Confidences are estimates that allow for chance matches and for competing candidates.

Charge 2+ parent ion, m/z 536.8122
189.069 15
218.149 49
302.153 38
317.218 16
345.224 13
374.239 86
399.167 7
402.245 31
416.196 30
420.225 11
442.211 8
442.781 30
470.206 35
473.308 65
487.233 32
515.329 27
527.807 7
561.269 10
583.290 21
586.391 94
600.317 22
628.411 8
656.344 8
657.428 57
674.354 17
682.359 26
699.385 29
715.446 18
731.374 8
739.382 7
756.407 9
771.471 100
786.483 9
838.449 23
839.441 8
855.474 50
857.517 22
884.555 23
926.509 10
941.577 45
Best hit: MGLNALVGVAK - almost certain, 99%
Formula: C47H85N13O13S | Calculated mass: 1071.6111 Da | Precursor error: -1.1 ppm | Share of listed intensity explained: 83% | Bonds covered: 10 of 10 | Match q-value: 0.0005 | Measured neutral mass: 1071.610 Da | Order not shown by the fragments: none
Assignments: 189.07 (b2+) | 218.15 (y2+) | 302.15 (b3+) | 317.22 (y3+) | 374.24 (y4+) | 399.17 (b4-NH3+) | 416.20 (b4+) | 442.78 (y9++) | 470.21 (b5-NH3+) | 473.31 (y5+) | 487.23 (b5+) | 527.81 (p-H2O++) | 583.29 (b6-NH3+) | 586.39 (y6+) | 600.32 (b6+) | 657.43 (y7+) | 682.36 (b7-NH3+) | 699.39 (b7+) | 739.38 (b8-NH3+) | 756.41 (b8+) | 771.47 (y8+) | 838.45 (b9-NH3+) | 855.47 (b9+) | 884.56 (y9+) | 926.51 (b10+) | 941.58 (y10+)

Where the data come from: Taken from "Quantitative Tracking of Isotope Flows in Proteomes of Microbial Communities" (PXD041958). Enzyme: trypsin. Instrument: LTQ Orbitrap Velos (fragmentation by CID).